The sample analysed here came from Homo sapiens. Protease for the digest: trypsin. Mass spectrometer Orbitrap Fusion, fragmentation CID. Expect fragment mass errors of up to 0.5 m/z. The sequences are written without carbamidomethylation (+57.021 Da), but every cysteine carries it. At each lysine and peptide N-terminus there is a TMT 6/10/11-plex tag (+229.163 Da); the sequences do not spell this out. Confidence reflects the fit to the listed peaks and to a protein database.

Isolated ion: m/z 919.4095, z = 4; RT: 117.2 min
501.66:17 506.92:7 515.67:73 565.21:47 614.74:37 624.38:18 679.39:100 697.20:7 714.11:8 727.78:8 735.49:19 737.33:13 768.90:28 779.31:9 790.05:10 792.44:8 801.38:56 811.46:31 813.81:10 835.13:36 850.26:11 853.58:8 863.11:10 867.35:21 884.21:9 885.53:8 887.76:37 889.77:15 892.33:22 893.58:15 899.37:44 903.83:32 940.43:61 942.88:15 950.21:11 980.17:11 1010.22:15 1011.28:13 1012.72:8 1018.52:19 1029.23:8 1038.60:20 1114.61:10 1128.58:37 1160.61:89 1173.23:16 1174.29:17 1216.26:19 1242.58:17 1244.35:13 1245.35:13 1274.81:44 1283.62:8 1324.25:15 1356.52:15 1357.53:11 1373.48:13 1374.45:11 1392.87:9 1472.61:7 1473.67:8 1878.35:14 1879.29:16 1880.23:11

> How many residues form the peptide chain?
28 amino acid residues.

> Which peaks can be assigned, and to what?
624.38 -> y4, 737.33 -> y5, 850.26 -> y6, 1244.35 -> y9, 1373.48 -> y10, 1472.61 -> y11, 863.11 -> y13²⁺, 779.31 -> b4, 892.33 -> b5, 515.67 -> b6²⁺, 1128.58 -> b7, 565.21 -> b7²⁺, 614.74 -> b8²⁺, 899.37 -> b13²⁺, 1216.26 -> b19²⁺, 811.46 -> b19³⁺, 835.13 -> b20³⁺, 1114.61 -> b26³⁺, 1242.58 -> b20-H2O²⁺, 1029.23 -> y17-H2O²⁺ or b6, 1356.52 -> b9 or y10-NH3, 1245.35 -> y9+i, 1374.45 -> y10+i, 1473.67 -> y11+i

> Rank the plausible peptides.
DCNCLHVVEPM[+15.9949]PVPGHDVEAYCLLCECR
ID confidence: almost certain, 99%

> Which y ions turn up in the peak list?
y4, y5, y6, y9, y10, y11 and y13.